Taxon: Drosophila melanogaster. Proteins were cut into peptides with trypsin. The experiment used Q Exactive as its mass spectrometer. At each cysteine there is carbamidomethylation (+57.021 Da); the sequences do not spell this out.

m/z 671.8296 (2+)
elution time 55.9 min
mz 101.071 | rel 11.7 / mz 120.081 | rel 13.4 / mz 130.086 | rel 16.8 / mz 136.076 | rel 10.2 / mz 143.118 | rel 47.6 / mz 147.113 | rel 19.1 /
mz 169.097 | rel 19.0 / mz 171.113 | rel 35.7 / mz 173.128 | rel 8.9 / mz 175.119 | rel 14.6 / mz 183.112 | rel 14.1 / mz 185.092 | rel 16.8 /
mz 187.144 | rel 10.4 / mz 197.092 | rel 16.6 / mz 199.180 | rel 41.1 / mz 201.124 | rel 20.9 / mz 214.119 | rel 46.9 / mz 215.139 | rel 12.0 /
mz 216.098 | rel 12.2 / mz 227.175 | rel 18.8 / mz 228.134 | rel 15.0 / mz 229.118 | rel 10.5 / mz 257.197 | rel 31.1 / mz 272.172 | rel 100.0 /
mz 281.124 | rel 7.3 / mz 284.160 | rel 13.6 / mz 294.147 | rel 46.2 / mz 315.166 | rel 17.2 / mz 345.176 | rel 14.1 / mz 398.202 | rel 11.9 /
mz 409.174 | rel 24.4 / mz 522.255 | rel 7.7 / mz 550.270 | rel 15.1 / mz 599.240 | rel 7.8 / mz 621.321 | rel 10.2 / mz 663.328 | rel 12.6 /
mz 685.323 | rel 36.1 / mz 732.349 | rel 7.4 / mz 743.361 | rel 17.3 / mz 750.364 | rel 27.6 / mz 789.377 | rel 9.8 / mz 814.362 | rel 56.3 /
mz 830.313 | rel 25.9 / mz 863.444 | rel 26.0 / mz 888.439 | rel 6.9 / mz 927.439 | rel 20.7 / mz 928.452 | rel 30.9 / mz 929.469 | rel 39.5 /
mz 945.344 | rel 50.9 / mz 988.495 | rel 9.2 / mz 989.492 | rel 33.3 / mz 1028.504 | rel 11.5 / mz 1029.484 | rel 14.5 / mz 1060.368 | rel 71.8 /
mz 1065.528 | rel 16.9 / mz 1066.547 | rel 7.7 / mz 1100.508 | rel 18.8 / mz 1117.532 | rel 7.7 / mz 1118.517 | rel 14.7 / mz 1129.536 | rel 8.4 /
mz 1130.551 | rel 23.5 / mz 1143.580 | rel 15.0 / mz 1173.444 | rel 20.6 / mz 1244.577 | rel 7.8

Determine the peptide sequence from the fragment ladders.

From precursor m/z 671.8296 and charge 2+, the neutral mass comes to 1341.645 Da.

y fragments, read from the C-terminus, starting with one water and one proton (19.018):
y1 147.113: +128.095 = K
y2 294.147: +147.034 = M(+15.99)
y3 409.174: +115.027 = D
y4 522.255: +113.081 = L/I
y5 685.323: +163.068 = Y
y6 814.362: +129.039 = E
y7 927.439: +113.077 = L/I
y8 1028.504: +101.065 = T
y9 1129.536: +101.032 = T
From the last y ion up to MH+: 213.12 = a gap, perhaps G + R, or N + V

We read the b series from the N-terminus, starting from a proton (1.007):
b2 214.119: +213.112 = a gap, perhaps G + R, or N + V
b3 315.166: +101.047 = T

So far the sequence reads [213.112]TTLEYLDM[Oxidation]K, with masses in place of the unread parts. Leu and Ile weigh the same, so both are written L.

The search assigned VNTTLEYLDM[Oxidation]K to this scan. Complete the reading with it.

213.112 = VN (calculated 213.111)
Its calculated mass is 1341.649 Da, and the precursor gives 1341.645.

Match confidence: confident
Identified fragments: y_6 814.362, b_2 214.119, y_2 294.147, y_5 685.323, y_6-64 750.364, y_7-64 863.444, y_3 409.174, y_7 927.439, y_1 147.113, b_3 315.166, y_1-17 130.086, b_2-17 197.092, y_3-64 345.176, p-17(2+) 663.328, b_4-18 398.202, y_8 1028.504, y_5-64 621.321, Imm-Y 136.076, y_9 1129.536, y_4 522.255